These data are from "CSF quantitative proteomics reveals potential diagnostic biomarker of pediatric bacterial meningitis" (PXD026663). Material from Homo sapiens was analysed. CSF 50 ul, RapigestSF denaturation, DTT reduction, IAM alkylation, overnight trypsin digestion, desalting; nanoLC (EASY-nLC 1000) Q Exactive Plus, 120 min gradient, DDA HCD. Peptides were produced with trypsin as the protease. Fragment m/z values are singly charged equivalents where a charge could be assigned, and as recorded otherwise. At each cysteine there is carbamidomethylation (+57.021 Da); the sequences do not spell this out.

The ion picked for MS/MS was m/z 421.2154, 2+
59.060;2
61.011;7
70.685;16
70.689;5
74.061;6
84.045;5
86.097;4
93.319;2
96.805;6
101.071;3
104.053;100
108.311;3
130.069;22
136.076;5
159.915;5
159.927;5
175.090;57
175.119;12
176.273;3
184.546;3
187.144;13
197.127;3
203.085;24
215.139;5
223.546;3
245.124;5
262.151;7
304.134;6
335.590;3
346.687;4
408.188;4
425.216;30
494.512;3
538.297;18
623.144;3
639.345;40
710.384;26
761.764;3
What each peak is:
ion	m/z
y1 +R	175.12
y2 +S	262.15
y3 +Y	425.22
y4 +L	538.30
y5 +T	639.35
y6 +A	710.38
b2 +MA	203.09
b3 +T	304.13
y2-17	245.12
y3-17	408.19
y6-18^2	346.69
a2	175.09
int. TL-28	187.14
int. TL-18	197.13
int. TL	215.14
imm(T)	74.06
imm(L/I)	86.10
imm(M)	104.05
imm(Y)	136.08
Proposed peptide: MATLYSR
Est. probability: 99%
Calculated mass: 840.4164 Da
Share of listed intensity explained: 78%
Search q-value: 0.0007
Residues the ladder does not order: none